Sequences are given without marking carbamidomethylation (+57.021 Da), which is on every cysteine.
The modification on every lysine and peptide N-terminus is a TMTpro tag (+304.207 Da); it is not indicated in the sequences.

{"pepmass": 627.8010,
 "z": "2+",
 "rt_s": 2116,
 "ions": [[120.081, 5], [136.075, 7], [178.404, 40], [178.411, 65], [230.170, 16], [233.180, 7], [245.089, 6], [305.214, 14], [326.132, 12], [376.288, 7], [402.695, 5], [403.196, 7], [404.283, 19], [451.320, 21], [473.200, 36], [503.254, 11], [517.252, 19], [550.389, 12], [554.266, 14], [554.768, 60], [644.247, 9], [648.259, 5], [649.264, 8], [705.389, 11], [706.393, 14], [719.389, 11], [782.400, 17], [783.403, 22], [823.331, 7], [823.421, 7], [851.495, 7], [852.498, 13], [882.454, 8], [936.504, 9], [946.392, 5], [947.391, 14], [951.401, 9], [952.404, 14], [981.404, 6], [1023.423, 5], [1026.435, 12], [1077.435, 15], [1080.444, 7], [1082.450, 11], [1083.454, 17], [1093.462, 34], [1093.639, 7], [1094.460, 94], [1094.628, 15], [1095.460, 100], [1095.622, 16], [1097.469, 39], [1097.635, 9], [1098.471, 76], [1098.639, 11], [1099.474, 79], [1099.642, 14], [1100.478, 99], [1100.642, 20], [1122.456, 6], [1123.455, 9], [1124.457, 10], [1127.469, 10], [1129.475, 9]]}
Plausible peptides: not identified

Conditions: Sample from Homo sapiens. Sample details: strain: HCT116; material: cell lysate; extract: soluble fraction after 48-58 °C heat gradient; multiplexed treatments: water control, O-acetyl-ADP-ribose, ADP-ribose, nicotinamide, NAD, AMP (1 mM each). Cleaved with trypsin. Data were collected with HCD fragmentation on Orbitrap Fusion Lumos.